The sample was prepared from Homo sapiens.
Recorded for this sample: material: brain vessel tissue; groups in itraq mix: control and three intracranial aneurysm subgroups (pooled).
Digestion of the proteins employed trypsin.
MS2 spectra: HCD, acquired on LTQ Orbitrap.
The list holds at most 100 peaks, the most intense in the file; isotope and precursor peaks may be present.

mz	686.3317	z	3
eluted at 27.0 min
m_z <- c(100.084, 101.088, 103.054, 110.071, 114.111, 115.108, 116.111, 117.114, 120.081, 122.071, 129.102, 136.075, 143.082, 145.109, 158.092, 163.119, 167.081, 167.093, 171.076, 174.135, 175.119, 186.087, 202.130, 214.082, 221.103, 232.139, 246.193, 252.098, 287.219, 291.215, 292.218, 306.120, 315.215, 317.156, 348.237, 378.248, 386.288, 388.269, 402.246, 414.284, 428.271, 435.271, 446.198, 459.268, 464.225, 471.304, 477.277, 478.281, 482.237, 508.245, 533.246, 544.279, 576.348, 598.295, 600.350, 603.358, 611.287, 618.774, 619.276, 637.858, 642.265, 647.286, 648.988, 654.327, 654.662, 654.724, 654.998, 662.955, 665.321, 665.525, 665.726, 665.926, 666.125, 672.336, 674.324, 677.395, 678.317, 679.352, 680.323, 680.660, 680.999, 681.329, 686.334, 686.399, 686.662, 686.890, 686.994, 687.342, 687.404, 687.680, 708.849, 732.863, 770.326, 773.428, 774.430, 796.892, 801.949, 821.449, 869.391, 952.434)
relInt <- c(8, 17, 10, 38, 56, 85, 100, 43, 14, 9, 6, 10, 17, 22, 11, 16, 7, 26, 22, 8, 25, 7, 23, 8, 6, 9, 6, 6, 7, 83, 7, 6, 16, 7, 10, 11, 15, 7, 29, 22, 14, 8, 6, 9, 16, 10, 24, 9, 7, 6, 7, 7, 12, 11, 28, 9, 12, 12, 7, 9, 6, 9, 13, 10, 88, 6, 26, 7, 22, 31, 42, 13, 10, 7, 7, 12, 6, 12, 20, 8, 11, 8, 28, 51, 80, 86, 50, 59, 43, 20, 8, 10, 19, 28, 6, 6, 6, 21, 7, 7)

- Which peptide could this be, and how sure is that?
  (itraq4)-SYSC(cam)QVTHEGSTVE(cam)K(itraq4)
Certainty: 90%

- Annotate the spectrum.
  110.071  immonium H
114.111  tag reporter
115.108  tag reporter
116.111  tag reporter
117.114  tag reporter
136.075  immonium Y
145.109  whole tag
232.139  b1
291.215  y1
292.218  y1 13C
459.268  y2-H2O
464.225  b3-H2O
477.277  y2
478.281  y2 13C
482.237  b3
544.279  y8 2+
576.348  y3
618.774  b9 2+
619.276  b9 2+ 13C
642.265  b4
647.286  b10 2+
677.395  y4
680.323  prec-H2O 3+
680.660  prec-H2O 3+ 13C
680.999  prec-H2O 3+ 13C2
681.329  prec-H2O 3+ 13C3
686.334  prec 3+
770.326  b5
821.449  y6
869.391  b6
952.434  b7-H2O

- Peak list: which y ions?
  y1, y2, y3, y4, y6 and y8.

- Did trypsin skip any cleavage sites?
  Missed cleavages: none.

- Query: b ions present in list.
  b1, b3, b4, b5, b6, b9 and b10.